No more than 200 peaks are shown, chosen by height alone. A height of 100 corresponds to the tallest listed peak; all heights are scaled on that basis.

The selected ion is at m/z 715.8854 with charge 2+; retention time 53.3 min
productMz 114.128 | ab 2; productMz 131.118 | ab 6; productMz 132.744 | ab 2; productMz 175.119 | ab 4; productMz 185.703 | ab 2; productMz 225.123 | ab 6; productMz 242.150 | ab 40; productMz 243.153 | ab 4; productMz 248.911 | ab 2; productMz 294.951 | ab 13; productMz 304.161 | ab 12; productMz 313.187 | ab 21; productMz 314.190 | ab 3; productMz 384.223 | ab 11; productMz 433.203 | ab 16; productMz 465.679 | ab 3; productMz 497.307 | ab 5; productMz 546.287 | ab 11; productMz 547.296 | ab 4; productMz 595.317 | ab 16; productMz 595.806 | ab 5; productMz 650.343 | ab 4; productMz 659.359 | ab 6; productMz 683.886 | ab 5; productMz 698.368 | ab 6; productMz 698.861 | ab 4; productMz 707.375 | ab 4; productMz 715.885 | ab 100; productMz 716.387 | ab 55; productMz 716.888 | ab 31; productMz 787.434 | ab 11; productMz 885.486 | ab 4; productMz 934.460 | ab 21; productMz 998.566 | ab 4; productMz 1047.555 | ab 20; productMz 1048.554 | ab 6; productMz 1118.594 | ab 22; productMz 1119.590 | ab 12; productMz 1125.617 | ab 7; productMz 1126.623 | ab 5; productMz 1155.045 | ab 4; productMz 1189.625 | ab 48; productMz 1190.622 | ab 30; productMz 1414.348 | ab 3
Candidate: LQAALM[+15.9949]QILEER - secure
Elemental formula: C61H107N17O20S | Calculated monoisotopic mass: 1429.7599 Da | Mass error: -2.6 ppm | Explained intensity: 88% | Bond coverage: 9 of 11 | Protein: DENN domain-containing protein 2C (DENND2C, Q68D51) | Organism: Homo sapiens | Measured neutral mass: 1429.756 Da | Residues the ladder does not order: L1-Q2, Q7-I8
Assigned peaks: y1 at 175.119, b2-NH3 at 225.123, b2 at 242.150, b2 isotope at 243.153, y2 at 304.161, b3 at 313.187, b3 isotope at 314.190, b4 at 384.223, y3 at 433.203, b5 at 497.307, y4 at 546.287, y10++ at 595.317, y11-H2O++ at 650.343, p-CH4SO++ at 683.886, p-NH3++ at 707.375, p++ at 715.885, p++ isotope at 716.387, p++ 2nd isotope at 716.888, y6 at 787.434, b8 at 885.486, y7 at 934.460, b9 at 998.566, y8 at 1047.555, y8 isotope at 1048.554, y9 at 1118.594, y9 isotope at 1119.590, y10 at 1189.625, y10 isotope at 1190.622

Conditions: organism=Homo sapiens. The proteins had been digested by trypsin. Fragmentation mode: HCD.